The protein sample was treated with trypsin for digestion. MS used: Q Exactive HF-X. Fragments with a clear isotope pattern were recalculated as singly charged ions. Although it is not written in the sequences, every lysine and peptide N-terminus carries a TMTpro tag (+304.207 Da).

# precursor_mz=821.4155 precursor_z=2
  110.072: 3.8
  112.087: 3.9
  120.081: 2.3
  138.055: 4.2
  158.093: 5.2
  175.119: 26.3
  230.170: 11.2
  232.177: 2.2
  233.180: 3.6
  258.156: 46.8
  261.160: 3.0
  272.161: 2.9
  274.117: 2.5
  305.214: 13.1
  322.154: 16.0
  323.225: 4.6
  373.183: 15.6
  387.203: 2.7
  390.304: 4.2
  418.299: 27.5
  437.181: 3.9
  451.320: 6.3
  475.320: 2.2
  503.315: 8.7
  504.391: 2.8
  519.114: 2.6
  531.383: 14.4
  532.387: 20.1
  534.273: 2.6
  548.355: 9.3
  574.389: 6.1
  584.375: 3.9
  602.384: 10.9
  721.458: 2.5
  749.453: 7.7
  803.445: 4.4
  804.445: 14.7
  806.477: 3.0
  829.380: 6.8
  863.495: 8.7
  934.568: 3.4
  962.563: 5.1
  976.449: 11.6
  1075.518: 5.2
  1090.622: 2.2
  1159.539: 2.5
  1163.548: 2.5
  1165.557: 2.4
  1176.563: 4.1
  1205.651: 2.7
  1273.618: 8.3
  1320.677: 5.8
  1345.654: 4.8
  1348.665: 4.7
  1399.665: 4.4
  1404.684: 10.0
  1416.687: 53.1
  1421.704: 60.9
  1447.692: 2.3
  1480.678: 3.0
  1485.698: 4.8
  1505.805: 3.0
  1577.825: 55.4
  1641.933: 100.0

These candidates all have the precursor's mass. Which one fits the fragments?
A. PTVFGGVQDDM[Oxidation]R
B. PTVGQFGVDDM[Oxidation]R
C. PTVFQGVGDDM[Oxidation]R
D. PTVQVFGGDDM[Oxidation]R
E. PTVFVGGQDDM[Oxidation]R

Candidate A, PTVFGGVQDDM[Oxidation]R. Ion matches (b and y): 12 for A, 8 for B, 9 for C, 8 for D and 10 for E.

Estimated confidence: almost certain
Ion assignments: immonium R-NH3 at 112.09 | immonium F at 120.08 | y1-NH3 at 158.09 | y1 at 175.12 | y2-CH4SO at 258.16 | tag ion at 305.21 | y2 at 322.15 | y3-CH4SO at 373.18 | y3 at 437.18 | a2 at 475.32 | b2 at 503.32 | a3 at 574.39 | b3-H2O at 584.38 | b3 at 602.38 | a4 at 721.46 | b4 at 749.45 | b5 at 806.48 | y8-CH4SO at 829.38 | b6 at 863.50 | a7 at 934.57 | b7 at 962.56 | y9-CH4SO at 976.45 | y10-CH4SO at 1075.52 | b8 at 1090.62 | y11-CH4SO at 1176.56 | b9 at 1205.65 | b10 at 1320.68